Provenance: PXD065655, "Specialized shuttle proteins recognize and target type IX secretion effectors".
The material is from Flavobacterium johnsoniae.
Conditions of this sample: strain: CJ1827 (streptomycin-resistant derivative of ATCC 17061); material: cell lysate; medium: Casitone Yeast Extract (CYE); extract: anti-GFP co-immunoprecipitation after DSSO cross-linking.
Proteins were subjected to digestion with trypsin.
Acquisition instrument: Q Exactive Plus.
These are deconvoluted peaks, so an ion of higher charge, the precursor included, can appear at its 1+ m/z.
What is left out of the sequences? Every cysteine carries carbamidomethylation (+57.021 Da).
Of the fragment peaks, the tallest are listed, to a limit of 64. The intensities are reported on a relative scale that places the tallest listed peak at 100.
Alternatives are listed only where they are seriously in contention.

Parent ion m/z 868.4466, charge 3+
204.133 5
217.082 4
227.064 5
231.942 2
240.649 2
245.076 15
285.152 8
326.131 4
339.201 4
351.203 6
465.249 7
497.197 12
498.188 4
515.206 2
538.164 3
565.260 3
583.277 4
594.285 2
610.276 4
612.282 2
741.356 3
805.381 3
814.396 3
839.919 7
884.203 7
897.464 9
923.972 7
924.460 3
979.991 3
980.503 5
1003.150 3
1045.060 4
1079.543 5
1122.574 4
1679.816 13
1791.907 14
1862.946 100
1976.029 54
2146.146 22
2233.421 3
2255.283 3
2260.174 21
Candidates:
- EDVNGLIALNNTNRPQLFENFGK, 0.99
Share of listed intensity explained: 80%
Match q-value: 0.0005
Source protein: Alpha/beta hydrolase fold protein (Fjoh_3736, A5FDH2)
Protein positions: 176-198
Measured neutral mass: 2602.318 Da
Peak annotations:
204.133,y2
217.082,a2
227.064,b2-H2O
245.076,b2
285.152,int NGL
326.131,b3-H2O
339.201,int PQL
351.203,y3
465.249,y4
497.197,b5-H2O
498.188,b5-NH3
515.206,b5
594.285,y5
610.276,b6-H2O
741.356,y6
839.919,y14²⁺
979.991,y17-NH3²⁺
1045.060,y18²⁺
1079.543,y9
1791.907,y15
1862.946,b17
1976.029,y17
2146.146,y19
2260.174,y20